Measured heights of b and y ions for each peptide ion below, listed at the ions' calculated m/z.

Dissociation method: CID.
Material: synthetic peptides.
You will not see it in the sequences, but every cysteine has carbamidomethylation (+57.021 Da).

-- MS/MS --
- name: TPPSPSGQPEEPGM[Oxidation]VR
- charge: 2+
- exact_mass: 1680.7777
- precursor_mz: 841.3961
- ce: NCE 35
#m/z|Int.|assignment
1580.737|1|y15
1507.673|5|b15
1483.685|49|y14
1408.605|1|b14
1386.632|12|y13
1299.600|50|y12
1261.570|1|b13
1204.548|1|b12
1202.547|4|y11
1115.515|10|y10
1107.495|39|b11
1058.494|5|y9
978.453|8|b10
930.435|100|y8
849.410|1|b9
833.382|2|y7
790.872|84|y15 2+
752.357|36|b8
742.346|88|y14 2+
704.340|14|y6
693.820|2|y13 2+
650.304|35|y12 2+
624.299|3|b7
601.777|1|y11 2+
575.297|52|y5
567.277|2|b6
558.261|1|y10 2+
480.245|1|b5
478.244|1|y4
465.721|1|y8 2+
421.223|1|y3
383.193|9|b4
296.160|1|b3
274.187|1|y2

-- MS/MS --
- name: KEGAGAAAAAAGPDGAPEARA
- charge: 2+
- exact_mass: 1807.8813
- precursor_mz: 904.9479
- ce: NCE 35
#m/z|Int.|assignment
1680.794|3|y20
1563.740|1|b19
1551.751|8|y19
1494.729|3|y18
1492.703|8|b18
1423.692|12|y17
1366.671|7|y16
1363.660|1|b17
1295.634|22|y15
1266.607|21|b16
1224.597|34|y14
1195.570|1|b15
1153.560|48|y13
1138.549|62|b14
1082.522|42|y12
1023.522|1|b13
1011.485|57|y11
940.448|74|y10
926.469|14|b12
883.427|27|y9
869.448|46|b11
860.424|14|b20 2+
840.900|4|y20 2+
798.410|27|b10
786.374|3|y8
776.379|2|y19 2+
747.868|1|y18 2+
727.373|18|b9
712.350|1|y17 2+
683.839|1|y16 2+
682.334|2|b17 2+
671.347|100|y7
656.336|15|b8
648.321|1|y15 2+
614.326|4|y6
612.802|2|y14 2+
598.289|1|b15 2+
585.299|10|b7
577.283|1|y13 2+
543.289|28|y5
514.262|6|b6
512.265|1|b13 2+
470.728|2|y10 2+
446.236|1|y4
443.225|1|b5
435.227|1|b11 2+
386.203|3|b4
317.193|12|y3
315.166|1|b3
258.145|1|b2

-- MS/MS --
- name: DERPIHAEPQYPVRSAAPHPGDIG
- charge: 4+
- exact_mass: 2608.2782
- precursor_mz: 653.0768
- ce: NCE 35
#m/z|Int.|assignment
1336.628|1|b11
1273.665|1|y13
1267.630|1|b23 2+
1176.612|1|y12
1077.544|1|y11
1076.538|1|b19 2+
1056.535|1|y20 2+
1045.506|2|b9
1008.008|9|b18 2+
959.482|28|b17 2+
948.453|17|b8
931.463|24|y18 2+
921.442|2|y10
895.945|17|y17 2+
888.445|2|b15 2+
845.423|1|b23 3+
844.929|1|b14 2+
834.410|4|y9
831.423|100|y16 2+
819.411|3|b7
807.728|2|b22 3+
789.077|4|y22 3+
782.897|5|y15 2+
769.386|1|b21 3+
763.373|3|y8
750.379|3|b20 3+
748.374|10|b6
718.868|23|y14 2+
718.028|38|b19 3+
692.336|5|y7
672.341|6|b18 3+
668.818|3|b11 2+
666.998|4|y19 3+
637.336|9|y13 2+
621.311|13|y18 3+
616.311|13|b16 3+
611.315|16|b5
597.632|4|y17 3+
595.283|16|y6
592.632|10|b15 3+
588.810|5|y12 2+
587.286|13|b10 2+
554.618|27|y16 3+
539.275|7|y11 2+
523.257|4|b9 2+
522.267|3|y15 3+
511.588|3|b13 3+
498.231|2|b4
479.581|2|y14 3+
478.565|2|b12 3+
474.730|62|b8 2+
461.225|9|y10 2+
458.225|36|y5
446.214|1|b11 3+
425.226|1|y13 3+
417.709|4|y9 2+
410.209|21|b7 2+
401.178|2|b3
392.876|1|y12 3+
391.860|1|b10 3+
382.190|2|y8 2+
374.690|25|b6 2+
361.172|19|y4
359.853|1|y11 3+
349.174|1|b9 3+
306.161|1|b5 2+
304.150|1|y3
298.145|1|y6 2+
273.808|1|b7 3+
250.129|1|b6 3+
249.619|1|b4 2+
245.077|2|b2
201.093|2|b3 2+
189.123|1|y2

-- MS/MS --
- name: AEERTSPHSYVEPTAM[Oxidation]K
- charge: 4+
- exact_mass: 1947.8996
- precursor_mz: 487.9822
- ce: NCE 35
#m/z|Int.|assignment
1386.628|1|b12
1257.586|1|b11
995.454|1|b9
939.439|1|y16 2+
908.422|1|b8
828.387|1|b15 2+
810.396|1|y14 2+
792.868|1|b14 2+
791.397|1|y7
771.363|1|b7
742.344|1|b13 2+
732.345|1|y13 2+
693.818|84|b12 2+
692.328|1|y6
681.822|1|y12 2+
674.310|10|b6
629.297|100|b11 2+
626.628|1|y16 3+
601.605|12|b16 3+
587.278|1|b5
583.614|3|y15 3+
579.762|37|b10 2+
563.286|27|y5
540.600|1|y14 3+
521.250|1|y9 2+
498.231|3|b9 2+
495.232|1|b13 3+
488.566|1|y13 3+
486.231|1|b4
466.233|8|y4
462.881|75|b12 3+
454.883|11|y12 3+
454.715|11|b8 2+
425.873|1|y11 3+
419.867|8|b11 3+
396.202|1|y7 2+
386.844|3|b10 3+
365.185|3|y3
346.668|1|y6 2+
337.659|3|b6 2+
332.490|1|b9 3+
330.130|2|b3
303.479|1|b8 3+
294.148|1|y2
294.143|1|b5 2+
282.147|23|y5 2+
201.087|3|b2
183.096|1|y3 2+
147.113|1|y1

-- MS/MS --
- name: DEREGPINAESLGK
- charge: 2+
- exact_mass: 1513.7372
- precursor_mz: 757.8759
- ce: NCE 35
#m/z|Int.|assignment
1368.639|5|b13
1311.618|11|b12
1270.675|1|y12
1198.533|5|b11
1114.574|3|y11
1111.501|13|b10
985.531|6|y10
982.459|4|b9
928.510|3|y9
911.422|5|b8
831.457|1|y8
797.379|5|b7
718.373|6|y7
700.362|100|y13 2+
684.823|2|b13 2+
684.295|2|b6
656.312|1|b12 2+
635.841|16|y12 2+
604.330|3|y6
599.770|1|b11 2+
587.242|2|b5
556.254|1|b10 2+
533.293|3|y5
530.221|3|b4
493.269|1|y10 2+
491.733|1|b9 2+
456.215|1|b8 2+
404.250|8|y4
401.178|1|b3
399.193|1|b7 2+
317.218|2|y3
245.077|1|b2

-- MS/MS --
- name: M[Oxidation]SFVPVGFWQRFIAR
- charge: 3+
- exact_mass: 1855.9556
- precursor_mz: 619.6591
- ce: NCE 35
#m/z|Int.|assignment
1180.637|1|y9
1123.616|1|y8
1067.502|1|b9
976.548|1|y7
881.423|1|b8
855.467|7|y14 2+
841.929|1|b14 2+
811.951|31|y13 2+
806.411|1|b13 2+
790.468|1|y6
749.869|1|b12 2+
738.417|37|y12 2+
734.354|1|b7
688.883|100|y11 2+
677.333|1|b6
662.410|1|y5
640.357|1|y10 2+
590.822|4|y9 2+
578.264|1|b5
562.312|1|y8 2+
506.309|1|y4
488.777|1|y7 2+
481.212|8|b4
382.143|8|b3
359.240|1|y3
331.708|1|y5 2+
246.156|1|y2
235.075|5|b2
175.119|1|y1

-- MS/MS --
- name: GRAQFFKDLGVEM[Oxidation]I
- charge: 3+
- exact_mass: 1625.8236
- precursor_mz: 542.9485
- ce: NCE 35
#m/z|Int.|assignment
1214.613|1|y10
1120.590|1|b10
1067.544|1|y9
1063.568|1|b9
950.484|1|b8
920.476|1|y8
835.457|1|b7
792.381|1|y7
748.372|100|b13 2+
707.362|4|b6
707.358|4|y12 2+
677.354|1|y6
674.854|29|b12 2+
671.839|1|y11 2+
610.333|37|b11 2+
564.270|3|y5
560.799|4|b10 2+
560.294|4|b5
534.276|3|y9 2+
532.288|8|b9 2+
507.248|2|y4
475.746|1|b8 2+
460.742|1|y8 2+
418.232|2|b7 2+
413.226|1|b4
408.180|12|y3
354.185|2|b6 2+
285.167|1|b3
279.137|10|y2
214.130|1|b2
207.116|1|b4 2+

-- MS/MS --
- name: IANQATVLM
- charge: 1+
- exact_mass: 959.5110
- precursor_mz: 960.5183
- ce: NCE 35
#m/z|Int.|assignment
847.434|4|y8
811.467|100|b8
776.397|43|y7
698.383|81|b7
662.354|7|y6
599.315|10|b6
534.296|3|y5
498.267|8|b5
463.258|3|y4
427.230|7|b4
362.211|1|y3

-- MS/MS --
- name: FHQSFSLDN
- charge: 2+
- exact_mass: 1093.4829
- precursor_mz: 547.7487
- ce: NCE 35
#m/z|Int.|assignment
962.437|100|b8
947.422|1|y8
847.410|77|b7
810.363|6|y7
734.326|42|b6
682.304|8|y6
647.294|50|b5
595.272|11|y5
500.225|14|b4
481.722|42|b8 2+
474.215|1|y8 2+
448.204|37|y4
424.208|8|b7 2+
413.193|10|b3
367.666|1|b6 2+
361.172|13|y3
324.150|1|b5 2+
285.135|8|b2
248.088|38|y2

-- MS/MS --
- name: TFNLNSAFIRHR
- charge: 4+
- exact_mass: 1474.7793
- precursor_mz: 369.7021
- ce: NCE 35
#m/z|Int.|assignment
748.362|1|b7
728.431|1|y5
677.325|2|b6
651.341|1|b11 2+
614.339|1|y10 2+
590.293|10|b5
581.363|1|y4
557.317|1|y9 2+
500.775|30|y8 2+
476.250|35|b4
458.918|8|y11 3+
443.754|100|y7 2+
434.563|8|b11 3+
409.895|14|y10 3+
400.238|98|y6 2+
364.719|87|y5 2+
363.166|71|b3
334.186|27|y8 3+
312.178|7|y2
296.172|64|y7 3+
291.185|21|y4 2+
267.161|7|y6 3+
249.123|44|b2
243.482|11|y5 3+
175.119|30|y1

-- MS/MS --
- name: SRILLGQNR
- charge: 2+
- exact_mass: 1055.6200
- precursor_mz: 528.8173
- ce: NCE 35
#m/z|Int.|assignment
969.595|1|y8
882.516|34|b8
813.494|98|y7
768.473|36|b7
700.410|80|y6
640.414|19|b6
587.326|82|y5
583.393|70|b5
485.301|12|y8 2+
474.242|100|y4
470.309|38|b4
417.220|7|y3
407.251|1|y7 2+
357.224|10|b3
320.711|1|b6 2+
294.167|2|y5 2+
292.200|1|b5 2+
289.162|6|y2
244.140|37|b2
175.119|18|y1

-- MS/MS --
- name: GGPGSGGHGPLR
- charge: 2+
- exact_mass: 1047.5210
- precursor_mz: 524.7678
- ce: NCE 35
#m/z|Int.|assignment
934.485|1|y10
874.417|9|b11
837.433|8|y9
780.411|10|y8
761.333|1|b10
693.379|25|y7
664.280|7|b9
636.358|11|y6
607.258|15|b8
579.336|14|y5
496.257|11|y11 2+
470.199|3|b7
467.746|100|y10 2+
442.277|28|y4
437.712|2|b11 2+
419.220|1|y9 2+
413.178|2|b6
390.709|6|y8 2+
385.256|8|y3
381.170|2|b10 2+
356.156|5|b5
347.193|2|y7 2+
332.644|1|b9 2+
318.682|1|y6 2+
304.133|1|b8 2+
288.203|2|y2
269.124|3|b4
212.103|1|b3
175.119|4|y1